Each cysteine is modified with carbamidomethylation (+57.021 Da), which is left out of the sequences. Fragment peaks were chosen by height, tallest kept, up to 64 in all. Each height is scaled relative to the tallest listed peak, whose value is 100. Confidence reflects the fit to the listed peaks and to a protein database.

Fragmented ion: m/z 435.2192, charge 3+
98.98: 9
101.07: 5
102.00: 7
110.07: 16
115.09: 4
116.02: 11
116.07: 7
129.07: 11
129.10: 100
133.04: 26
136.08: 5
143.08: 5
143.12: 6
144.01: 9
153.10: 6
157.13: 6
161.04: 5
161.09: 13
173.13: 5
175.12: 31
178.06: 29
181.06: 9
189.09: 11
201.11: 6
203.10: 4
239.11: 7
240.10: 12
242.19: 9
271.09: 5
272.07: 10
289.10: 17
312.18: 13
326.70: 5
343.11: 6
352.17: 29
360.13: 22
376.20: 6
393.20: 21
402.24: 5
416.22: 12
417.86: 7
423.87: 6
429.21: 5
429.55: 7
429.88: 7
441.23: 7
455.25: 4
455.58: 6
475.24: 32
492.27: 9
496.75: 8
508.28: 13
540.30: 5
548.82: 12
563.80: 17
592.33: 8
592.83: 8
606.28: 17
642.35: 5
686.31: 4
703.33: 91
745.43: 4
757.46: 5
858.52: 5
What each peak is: 175.12: y(1) +R, 312.18: y(2) +H, 475.24: y(3) +Y, 606.28: y(4) +M, 703.33: y(5) +P, 352.17: y(5)²⁺, 416.22: y(6)²⁺ +K, 508.28: y(8)²⁺ +AL, 289.10: b(2) +CQ, 360.13: b(3) +A, 686.31: y(5)-NH3, 563.80: y(9)-NH3²⁺, 271.09: b(2)-H2O, 272.07: b(2)-NH3, 343.11: b(3)-NH3, 133.04: a(1), 429.21: parent-H2O³⁺, 429.55: parent-NH3³⁺, 242.19: internal LK, 101.07: Q immonium, 110.07: H immonium, 136.08: Y immonium, 429.88: parent-NH3³⁺ 13C
Proposed sequence: CQALKPMYHR
Estimated confidence: firm, 99%
Other candidates: nothing close
Modifications: only the fixed ones
Elemental formula: C56H90N18O14S2
Theoretical neutral mass: 1302.6325 Da
Mass error: +2.5 ppm
Matched intensity: 49%
Backbone bonds with an ion: 8 of 9
Source protein: Forkhead box protein F2 (FOXF2, Q12947)
Position in protein: 200-209
Species: Homo sapiens
Precursor neutral mass: 1302.636 Da
Residues whose order the peaks leave open: C1-Q2

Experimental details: Source species: Homo sapiens. Protease used: trypsin. Tandem mass spectra were obtained by HCD.